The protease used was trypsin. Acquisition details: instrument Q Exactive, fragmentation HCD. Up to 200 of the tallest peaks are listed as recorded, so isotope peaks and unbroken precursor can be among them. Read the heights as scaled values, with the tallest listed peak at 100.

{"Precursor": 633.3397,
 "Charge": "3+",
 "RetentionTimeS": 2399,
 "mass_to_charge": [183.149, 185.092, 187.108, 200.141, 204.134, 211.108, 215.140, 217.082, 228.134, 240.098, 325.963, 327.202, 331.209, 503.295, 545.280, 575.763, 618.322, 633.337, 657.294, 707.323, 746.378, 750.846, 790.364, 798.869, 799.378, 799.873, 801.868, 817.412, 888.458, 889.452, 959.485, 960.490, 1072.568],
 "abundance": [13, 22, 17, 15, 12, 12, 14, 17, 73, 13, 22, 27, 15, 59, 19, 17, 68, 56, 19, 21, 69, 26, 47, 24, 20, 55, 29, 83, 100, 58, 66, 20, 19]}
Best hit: VQVLEEQLAAAQDQSLR
Reliability: very strong, 99%
Theoretical neutral mass: 1896.9905 Da; Share of listed intensity explained: 58%; Bond coverage: 9 of 16; Neutral mass: 1896.997 Da; Order taken from the database: V1-Q2, L4-Q7, Q14-R17
Fragment ions: 503.295 = y(4), 618.322 = y(5), 746.378 = y(6), 817.412 = y(7), 888.458 = y(8), 959.485 = y(9), 1072.568 = y(10), 228.134 = b(2), 327.202 = b(3), 211.108 = b(2)-NH3, 200.141 = a(2), 633.337 = p 3+, 960.490 = y(9) 13C